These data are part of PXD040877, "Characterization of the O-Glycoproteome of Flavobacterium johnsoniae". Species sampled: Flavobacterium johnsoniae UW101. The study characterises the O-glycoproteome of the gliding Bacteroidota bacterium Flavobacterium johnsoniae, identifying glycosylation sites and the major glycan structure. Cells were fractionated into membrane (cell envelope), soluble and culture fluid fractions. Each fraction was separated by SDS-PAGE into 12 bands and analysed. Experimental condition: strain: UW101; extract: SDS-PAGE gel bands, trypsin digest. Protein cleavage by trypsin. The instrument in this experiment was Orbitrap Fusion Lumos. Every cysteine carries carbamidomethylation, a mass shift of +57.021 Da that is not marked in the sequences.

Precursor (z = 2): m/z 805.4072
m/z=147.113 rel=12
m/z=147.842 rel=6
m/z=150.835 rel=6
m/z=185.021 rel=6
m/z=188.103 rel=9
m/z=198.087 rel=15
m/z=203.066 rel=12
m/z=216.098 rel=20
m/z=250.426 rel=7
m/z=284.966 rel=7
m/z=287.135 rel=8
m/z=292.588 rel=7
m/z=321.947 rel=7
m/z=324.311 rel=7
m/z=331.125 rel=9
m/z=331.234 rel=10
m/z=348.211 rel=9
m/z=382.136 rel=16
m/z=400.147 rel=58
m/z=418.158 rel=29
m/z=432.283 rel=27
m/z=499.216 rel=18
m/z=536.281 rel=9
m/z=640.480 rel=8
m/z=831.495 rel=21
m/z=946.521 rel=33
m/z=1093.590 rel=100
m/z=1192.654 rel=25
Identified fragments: 147.113: y1+, 331.234: y3+, 432.283: y4+, 831.495: y8+, 946.521: y9+, 1093.590: y10+, 1192.654: y11+, 203.066: b2+, 418.158: b4+, 400.147: b4-H2O+, 499.216: b5-H2O+, 188.103: internal NT-CO, 198.087: internal NT-H2O, 216.098: internal NT, 287.135: internal SQA, 331.125: internal DNT
Proposed sequence: SDNTVFDSQALTALK
ID confidence: 99%
Modified residues: none
Theoretical neutral mass: 1608.7995 Da
Precursor mass error: +0.2 ppm
Explained intensity: 81%
Observed mass: 1608.800 Da